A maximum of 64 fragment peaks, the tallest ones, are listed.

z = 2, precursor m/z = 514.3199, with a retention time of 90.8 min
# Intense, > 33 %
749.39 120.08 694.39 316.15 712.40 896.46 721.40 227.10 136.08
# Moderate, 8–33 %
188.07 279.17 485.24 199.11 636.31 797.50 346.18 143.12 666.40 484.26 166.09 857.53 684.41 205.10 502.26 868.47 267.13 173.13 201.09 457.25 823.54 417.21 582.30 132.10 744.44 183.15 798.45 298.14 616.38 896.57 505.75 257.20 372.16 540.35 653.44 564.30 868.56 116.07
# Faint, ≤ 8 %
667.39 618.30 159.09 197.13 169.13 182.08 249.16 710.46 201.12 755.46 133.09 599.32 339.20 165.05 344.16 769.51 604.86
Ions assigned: 205.10 -> y1, 616.38 -> y5, 744.44 -> y6, 857.53 -> y7, 540.35 -> b5, 710.46 -> b7, 823.54 -> b8, 143.12 -> a2, 159.09 -> imm. W
Matches: {"AVLQKVALW": "very likely"}
Modified residues: none
Molecular formula: C50H82N12O11
Intensity explained: 8%
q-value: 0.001
Protein: Ligand-dependent nuclear receptor corepressor-like protein (LCORL, Q8N3X6)
Position in protein: 344-352
Species: Homo sapiens
Observed mass: 1026.625 Da

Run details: Source species: Homo sapiens. Recorded for this sample: material: primary tumor tissue (colon); clinical group: colorectal adenocarcinoma; extract: HLA class I peptides (W6/32 immunoprecipitation). The peptides were measured without protease digestion. The instrument in this experiment was Orbitrap Ascend.